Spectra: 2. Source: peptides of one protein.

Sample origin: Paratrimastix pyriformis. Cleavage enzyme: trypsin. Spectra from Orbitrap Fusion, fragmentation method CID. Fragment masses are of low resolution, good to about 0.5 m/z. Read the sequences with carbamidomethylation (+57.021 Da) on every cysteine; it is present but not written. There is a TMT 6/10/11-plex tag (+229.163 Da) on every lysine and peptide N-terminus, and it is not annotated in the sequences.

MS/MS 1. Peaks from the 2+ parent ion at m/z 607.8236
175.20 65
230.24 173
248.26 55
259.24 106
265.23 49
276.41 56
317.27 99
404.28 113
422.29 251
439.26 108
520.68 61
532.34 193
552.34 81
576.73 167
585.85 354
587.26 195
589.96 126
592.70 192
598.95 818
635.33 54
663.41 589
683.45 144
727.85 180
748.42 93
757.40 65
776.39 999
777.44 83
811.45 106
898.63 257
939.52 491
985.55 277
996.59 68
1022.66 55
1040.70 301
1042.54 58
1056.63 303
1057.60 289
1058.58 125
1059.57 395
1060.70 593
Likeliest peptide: SSQMIYTR (99%)
Peak identities: [(776.39, "b5"), (598.95, "p-H2O(2+)"), (663.41, "b4"), (939.52, "b6"), (1040.70, "b7"), (898.63, "y7"), (422.29, "y3-NH3"), (532.34, "b3"), (683.45, "y5"), (404.28, "b2"), (439.26, "y3"), (811.45, "y6"), (259.24, "y2-NH3"), (317.27, "b1"), (748.42, "a5"), (777.44, "b5 isotope"), (552.34, "y4"), (175.20, "y1"), (276.41, "y2"), (1022.66, "b7-H2O"), (635.33, "a4")]

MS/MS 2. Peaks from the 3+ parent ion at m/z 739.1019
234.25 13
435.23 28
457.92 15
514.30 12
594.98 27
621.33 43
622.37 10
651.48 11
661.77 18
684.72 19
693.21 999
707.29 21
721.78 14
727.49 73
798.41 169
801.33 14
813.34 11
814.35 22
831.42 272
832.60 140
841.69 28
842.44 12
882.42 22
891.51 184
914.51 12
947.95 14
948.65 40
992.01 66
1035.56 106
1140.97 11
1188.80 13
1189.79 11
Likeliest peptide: MLAAQGLIKPISVNSSQ (99%)
Peak identities: [(693.21, "b9(2+)"), (831.42, "y8"), (891.51, "b13(2+)"), (798.41, "b11(2+)"), (832.60, "y8 isotope"), (1035.56, "b16(2+)"), (992.01, "b15(2+)"), (621.33, "y6"), (841.69, "b12(2+)"), (435.23, "y4"), (594.98, "y9(2+)"), (814.35, "y8-NH3"), (1188.80, "y9"), (1189.79, "y9 isotope"), (622.37, "y6 isotope")]

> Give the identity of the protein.
40S ribosomal protein S25 (PAPYR_1812, A0ABQ8UUD8).

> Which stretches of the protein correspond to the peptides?
MLAAQGLIKPISVNSSQ (77-93), SSQMIYTR (91-98).

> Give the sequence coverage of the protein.
The peptides cover 22 of the 112 residues, i.e. 20%.